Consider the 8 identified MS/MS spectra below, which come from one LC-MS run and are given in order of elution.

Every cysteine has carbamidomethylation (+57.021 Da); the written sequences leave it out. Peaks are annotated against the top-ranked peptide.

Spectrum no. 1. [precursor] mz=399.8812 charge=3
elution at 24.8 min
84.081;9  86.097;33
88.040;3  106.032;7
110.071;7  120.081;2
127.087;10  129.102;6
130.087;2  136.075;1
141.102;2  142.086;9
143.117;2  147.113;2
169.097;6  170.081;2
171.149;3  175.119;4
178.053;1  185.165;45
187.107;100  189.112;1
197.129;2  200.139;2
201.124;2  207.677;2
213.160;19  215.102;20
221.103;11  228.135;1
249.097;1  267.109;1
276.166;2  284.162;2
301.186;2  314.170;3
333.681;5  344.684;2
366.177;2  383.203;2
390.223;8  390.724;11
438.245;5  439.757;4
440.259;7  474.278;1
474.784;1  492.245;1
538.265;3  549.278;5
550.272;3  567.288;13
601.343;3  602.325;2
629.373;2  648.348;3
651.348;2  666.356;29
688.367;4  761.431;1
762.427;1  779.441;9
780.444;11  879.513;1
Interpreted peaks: imm(K-NH3) 84.08; imm(L/I) 86.10; imm(Y) 136.08; y1 175.12; b2-CH4SO 197.13; y5 2+ 333.68; y6 2+ 390.22; int. KEYA 492.25; y4 538.27; y5-H2O 648.35; y5 666.36; y6-H2O 761.43; y6 779.44
Proposed peptide: M(ox)LGTIKEYAR
Probability: 90%
Also possible: -

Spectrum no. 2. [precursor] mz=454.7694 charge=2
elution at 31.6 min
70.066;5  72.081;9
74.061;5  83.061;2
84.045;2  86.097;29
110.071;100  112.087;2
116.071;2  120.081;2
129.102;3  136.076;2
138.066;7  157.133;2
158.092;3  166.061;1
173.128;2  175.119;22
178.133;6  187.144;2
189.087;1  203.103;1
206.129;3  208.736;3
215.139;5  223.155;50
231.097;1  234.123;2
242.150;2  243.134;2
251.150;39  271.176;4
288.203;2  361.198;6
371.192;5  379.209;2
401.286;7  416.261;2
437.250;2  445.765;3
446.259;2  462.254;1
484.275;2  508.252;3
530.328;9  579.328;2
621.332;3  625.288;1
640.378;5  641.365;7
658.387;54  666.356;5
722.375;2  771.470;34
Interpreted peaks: imm(E-H2O) 84.05; imm(L/I) 86.10; imm(H) 110.07; imm(R-NH3) 112.09; y1-NH3 158.09; y1 175.12; int. EL-CO 215.14; a2 223.16; int. LQ 242.15; int. EL 243.13; b2 251.15; y2-NH3 271.18; y2 288.20; b3-H2O 361.20; int. LQE 371.19; b3 379.21; y3 401.29; precursor-H2O 2+ 445.77; precursor-NH3 2+ 446.26; int. LQEL 484.28; b4 508.25; y4 530.33; b5 621.33; y5-H2O 640.38; y5-NH3 641.37; y5 658.39; y6 771.47
Proposed peptide: HLQELLR
Probability: 99%
Also possible: -

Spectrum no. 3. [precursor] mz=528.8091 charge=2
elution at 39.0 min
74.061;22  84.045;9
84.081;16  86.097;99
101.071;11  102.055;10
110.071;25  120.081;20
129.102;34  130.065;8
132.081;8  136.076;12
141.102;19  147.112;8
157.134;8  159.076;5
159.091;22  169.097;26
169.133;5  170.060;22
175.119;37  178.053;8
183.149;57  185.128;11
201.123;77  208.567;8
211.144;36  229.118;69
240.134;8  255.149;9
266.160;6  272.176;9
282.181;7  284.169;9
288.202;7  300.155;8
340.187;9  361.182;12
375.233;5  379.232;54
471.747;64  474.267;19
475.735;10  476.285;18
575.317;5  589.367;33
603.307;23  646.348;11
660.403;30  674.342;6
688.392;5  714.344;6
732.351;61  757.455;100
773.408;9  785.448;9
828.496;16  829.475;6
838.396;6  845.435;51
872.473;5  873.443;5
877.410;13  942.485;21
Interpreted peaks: imm(T) 74.06; imm(L/I) 86.10; int. AP-CO 141.10; int. LA-CO 157.13; int. AP 169.10; y1 175.12; int. LA 185.13; a2 201.12; b2 229.12; int. APA 240.13; int. LAP 282.18; b3 300.16; y3 375.23; y7 2+ 379.23; y4 476.29; y5 589.37; y6 660.40; y7 757.46; y8 828.50
Proposed peptide: DLAPALTTVR
Probability: 90%
Also possible: -

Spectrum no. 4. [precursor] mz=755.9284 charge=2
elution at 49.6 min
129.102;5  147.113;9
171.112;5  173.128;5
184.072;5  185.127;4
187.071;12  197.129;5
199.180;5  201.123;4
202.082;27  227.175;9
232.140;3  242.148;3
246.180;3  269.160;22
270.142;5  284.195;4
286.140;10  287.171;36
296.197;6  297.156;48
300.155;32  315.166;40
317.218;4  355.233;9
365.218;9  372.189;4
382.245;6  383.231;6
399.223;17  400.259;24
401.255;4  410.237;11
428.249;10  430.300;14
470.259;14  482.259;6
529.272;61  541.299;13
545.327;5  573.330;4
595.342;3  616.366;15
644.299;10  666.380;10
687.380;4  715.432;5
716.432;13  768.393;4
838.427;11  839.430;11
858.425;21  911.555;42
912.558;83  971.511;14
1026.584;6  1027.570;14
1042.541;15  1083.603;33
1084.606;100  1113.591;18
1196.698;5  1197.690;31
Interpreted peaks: y1-H2O 129.10; y1 147.11; b3-H2O 184.07; b3 202.08; y2 246.18; int. LLG 284.20; int. LGD 286.14; a4 287.17; int. PVV 296.20; b4-H2O 297.16; b4 315.17; y3 317.22; b5-H2O 410.24; b5 428.25; y4 430.30; int. PVVAD 482.26; y5 545.33; int. PVVADL 595.34; y6 616.37; y7 715.43; y9 911.56; y10 1026.58; y11 1083.60; y12 1196.70
Proposed peptide: GGSLLGDPVVADLAVK
Probability: 99%
Also possible: -
Probably co-isolated: DALVAAITLDPAEGR (2+), giving b2 187.07; y2 232.14; b3 300.16; b4 399.22; b5 470.26; y5 529.27; b6 541.30; y6 644.30; y8 858.43; y9 971.51; y11 1113.59

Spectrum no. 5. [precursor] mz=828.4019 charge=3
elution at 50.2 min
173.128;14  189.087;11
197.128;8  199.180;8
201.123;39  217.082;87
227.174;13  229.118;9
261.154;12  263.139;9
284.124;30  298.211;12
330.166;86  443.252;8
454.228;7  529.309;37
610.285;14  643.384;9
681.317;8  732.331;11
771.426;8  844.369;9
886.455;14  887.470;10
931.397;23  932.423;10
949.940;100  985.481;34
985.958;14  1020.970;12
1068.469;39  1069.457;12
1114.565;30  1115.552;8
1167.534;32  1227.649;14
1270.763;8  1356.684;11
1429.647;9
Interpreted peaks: a2 189.09; int. LL-CO 199.18; b2 217.08; int. LL 227.17; y2 261.15; int. YV 263.14; int. PGE 284.12; int. LLA 298.21; b3 330.17; b4 443.25; y5 610.29; y6 681.32; int. PGEWYV 732.33; y7 844.37; y8 931.40; y16 2+ 949.94; y18 2+ 1020.97; y9 1068.47; y10 1167.53; y12 1429.65
Proposed peptide: SELLAAPGEWYVVHSYAGYENK
Probability: 99%
Also possible: -
Probably co-isolated: TVVELEVDEIGPSLR (2+), giving b2 201.12; y5 529.31; y7 771.43; y8 886.46; y10 1114.57; y11 1227.65; y12 1356.68

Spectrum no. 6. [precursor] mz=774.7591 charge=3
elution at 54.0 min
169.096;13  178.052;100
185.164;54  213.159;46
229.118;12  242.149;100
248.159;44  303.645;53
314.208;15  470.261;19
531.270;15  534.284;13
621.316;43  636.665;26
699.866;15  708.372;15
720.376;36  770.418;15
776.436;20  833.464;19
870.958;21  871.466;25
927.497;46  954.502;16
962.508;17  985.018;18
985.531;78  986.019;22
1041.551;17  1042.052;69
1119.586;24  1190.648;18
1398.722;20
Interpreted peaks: b3 242.15; b5 470.26; y6 534.28; y7 621.32; y8 720.38; y9 833.46; y10 962.51
Proposed peptide: AGLLDLATGLHAAGVEIVSTGGTAK
Probability: 90%
Also possible: -

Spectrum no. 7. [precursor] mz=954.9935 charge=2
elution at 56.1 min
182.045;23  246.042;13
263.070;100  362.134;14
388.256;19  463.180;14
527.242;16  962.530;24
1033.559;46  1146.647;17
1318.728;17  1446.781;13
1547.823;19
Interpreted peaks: b2 263.07; b3 362.13; y4 388.26; b4 463.18; b6-CH4SO 527.24; y9 962.53; y10 1033.56; y11 1146.65; y13 1318.73; y15 1446.78; y16 1547.82
Proposed peptide: DM(ox)VTGATALAEFAQVVAAK
Probability: 90%
Also possible: -

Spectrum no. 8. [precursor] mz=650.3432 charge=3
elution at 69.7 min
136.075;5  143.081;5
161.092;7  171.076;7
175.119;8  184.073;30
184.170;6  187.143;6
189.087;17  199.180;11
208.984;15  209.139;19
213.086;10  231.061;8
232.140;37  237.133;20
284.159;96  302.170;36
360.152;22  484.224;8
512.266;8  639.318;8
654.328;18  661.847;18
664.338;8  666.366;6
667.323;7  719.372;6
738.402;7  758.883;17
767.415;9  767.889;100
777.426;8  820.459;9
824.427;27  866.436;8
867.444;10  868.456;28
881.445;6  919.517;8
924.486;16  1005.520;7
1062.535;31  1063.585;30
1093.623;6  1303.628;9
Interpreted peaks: a2 161.09; b2-H2O 171.08; y1 175.12; b2 189.09; int. VH-CO 209.14; int. PD 213.09; y2 232.14; int. VH 237.13; b3-H2O 284.16; b3 302.17; int. PDF 360.15; y4 484.22; y6 654.33; y12 2+ 661.85; y13 2+ 719.37; y14-H2O 2+ 758.88; y7 767.42; y14 2+ 767.89; y15 2+ 824.43; y8 868.46; y9 1005.52; y10 1062.54
Proposed peptide: STIIPDFLGHTIAVHDGR
Probability: 90%
Also possible: -

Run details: The analysed material came from Amycolatopsis mediterranei S699. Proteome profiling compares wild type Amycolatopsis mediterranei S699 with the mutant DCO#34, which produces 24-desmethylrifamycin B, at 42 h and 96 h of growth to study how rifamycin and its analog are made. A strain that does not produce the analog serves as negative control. Protease: trypsin. The experiment used Q Exactive as its mass spectrometer.